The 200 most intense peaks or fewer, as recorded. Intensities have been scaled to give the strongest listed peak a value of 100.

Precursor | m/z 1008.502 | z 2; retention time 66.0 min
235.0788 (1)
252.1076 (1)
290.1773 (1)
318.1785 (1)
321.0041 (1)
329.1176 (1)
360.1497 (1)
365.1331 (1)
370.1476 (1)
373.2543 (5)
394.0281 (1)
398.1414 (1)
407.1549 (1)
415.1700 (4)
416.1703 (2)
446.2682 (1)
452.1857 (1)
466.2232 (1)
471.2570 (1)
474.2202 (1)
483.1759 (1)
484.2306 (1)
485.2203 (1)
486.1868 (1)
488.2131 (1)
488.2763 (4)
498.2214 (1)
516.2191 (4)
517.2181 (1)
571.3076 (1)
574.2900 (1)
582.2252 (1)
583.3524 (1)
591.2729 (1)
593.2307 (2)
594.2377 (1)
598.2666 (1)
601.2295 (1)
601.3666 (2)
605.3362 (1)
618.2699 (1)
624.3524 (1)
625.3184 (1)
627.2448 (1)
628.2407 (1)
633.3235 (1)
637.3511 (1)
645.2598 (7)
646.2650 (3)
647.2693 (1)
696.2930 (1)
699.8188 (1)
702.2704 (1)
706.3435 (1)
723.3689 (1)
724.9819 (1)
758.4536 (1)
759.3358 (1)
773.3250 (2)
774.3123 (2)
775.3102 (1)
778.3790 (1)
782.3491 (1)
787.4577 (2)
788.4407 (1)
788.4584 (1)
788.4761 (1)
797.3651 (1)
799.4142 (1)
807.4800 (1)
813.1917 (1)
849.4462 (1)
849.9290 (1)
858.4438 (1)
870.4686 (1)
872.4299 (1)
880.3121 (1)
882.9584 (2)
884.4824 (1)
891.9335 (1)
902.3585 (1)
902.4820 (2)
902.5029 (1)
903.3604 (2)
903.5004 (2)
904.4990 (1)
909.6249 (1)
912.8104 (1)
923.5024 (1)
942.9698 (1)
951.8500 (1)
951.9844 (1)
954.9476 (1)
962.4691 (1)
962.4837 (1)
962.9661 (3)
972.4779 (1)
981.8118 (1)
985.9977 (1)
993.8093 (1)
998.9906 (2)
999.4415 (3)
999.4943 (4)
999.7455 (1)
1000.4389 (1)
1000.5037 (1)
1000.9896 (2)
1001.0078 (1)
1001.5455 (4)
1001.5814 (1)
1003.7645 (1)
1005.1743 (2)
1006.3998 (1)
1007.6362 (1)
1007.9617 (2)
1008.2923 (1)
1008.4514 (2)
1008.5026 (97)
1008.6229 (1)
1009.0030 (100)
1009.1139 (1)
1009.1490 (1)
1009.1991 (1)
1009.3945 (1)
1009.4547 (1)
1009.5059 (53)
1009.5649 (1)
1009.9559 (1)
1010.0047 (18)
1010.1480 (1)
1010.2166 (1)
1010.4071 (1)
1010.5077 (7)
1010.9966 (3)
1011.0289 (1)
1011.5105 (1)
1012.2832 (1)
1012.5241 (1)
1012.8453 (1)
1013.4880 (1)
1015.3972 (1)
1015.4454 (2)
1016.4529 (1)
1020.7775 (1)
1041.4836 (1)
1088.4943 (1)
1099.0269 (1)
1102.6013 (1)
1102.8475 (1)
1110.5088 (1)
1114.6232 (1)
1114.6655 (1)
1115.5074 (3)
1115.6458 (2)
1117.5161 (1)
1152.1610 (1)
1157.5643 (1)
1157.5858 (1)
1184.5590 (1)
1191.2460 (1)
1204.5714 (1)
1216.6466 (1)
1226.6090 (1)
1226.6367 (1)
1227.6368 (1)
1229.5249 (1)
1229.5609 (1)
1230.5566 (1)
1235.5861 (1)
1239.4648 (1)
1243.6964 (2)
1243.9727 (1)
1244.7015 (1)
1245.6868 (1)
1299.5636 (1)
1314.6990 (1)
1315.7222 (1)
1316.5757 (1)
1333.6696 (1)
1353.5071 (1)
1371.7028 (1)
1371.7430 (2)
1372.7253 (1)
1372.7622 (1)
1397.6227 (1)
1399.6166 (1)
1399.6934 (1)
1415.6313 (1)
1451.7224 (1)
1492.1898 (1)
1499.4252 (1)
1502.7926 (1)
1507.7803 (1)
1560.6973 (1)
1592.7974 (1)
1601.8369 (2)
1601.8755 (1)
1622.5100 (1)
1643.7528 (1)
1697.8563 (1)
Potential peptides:
  [Carbamidomethyl]-GHYTEGAELVDSVLDVVR (prob. 0.55)
  GH[Carbamidomethyl]YTEGAELVDSVLDVVR (prob. 0.15)
Precursor neutral mass: 2014.989 Da
Matched peaks for the first candidate:
b2: 252.1076
y3: 373.2543
b3: 415.1700
b3 isotope: 416.1703
y4-NH3: 471.2570
y4: 488.2763
b4: 516.2191
b4 isotope: 517.2181
y5-H2O: 583.3524
y5: 601.3666
b5-H2O: 627.2448
b5: 645.2598
b5 isotope: 646.2650
b5 2nd isotope: 647.2693
b6: 702.2704
b7: 773.3250
y7: 787.4577
y7 isotope: 788.4584
y16++: 882.9584
y8-H2O: 884.4824
b8: 902.3585
y8: 902.4820
y17-NH3++: 942.9698
precursor-H2O++: 999.4943
y9: 1001.5455
precursor++: 1008.5026
precursor++ isotope: 1009.0030
b9: 1015.4454
b9 isotope: 1016.4529
y10: 1114.6655
y11-NH3: 1226.6367
y11-NH3 isotope: 1227.6368
b11: 1229.5249
y11: 1243.6964
y11 isotope: 1244.7015
y12: 1314.6990
b12: 1316.5757
y13: 1371.7430
b13-H2O: 1397.6227
b13: 1415.6313
y15: 1601.8369
b15: 1643.7528

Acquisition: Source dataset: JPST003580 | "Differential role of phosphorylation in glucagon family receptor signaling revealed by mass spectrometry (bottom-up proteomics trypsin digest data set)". Taxonomy: Homo sapiens. The study asks which C-terminal tail residues of glucagon-family class B1 GPCRs (GCGR, GIPR, GLP-1R) become phosphorylated after agonist stimulation. In this bottom-up dataset, HEK293-derived cells transiently expressing FLAG-tagged GCGR or GIPR were stimulated for 10 min with 1 µM native peptide agonist or DMSO vehicle. In a further GCGR experiment, cells were treated with a biotinylated agonist or antagonist and the receptor was enriched on streptavidin. Receptors were immunoprecipitated or enriched and digested with trypsin for phosphopeptide quantification. Conditions of this sample: strain: FreeStyle 293-F; material: cells; treatment: vehicle (DMSO); time: 10 min. Cleaved with trypsin.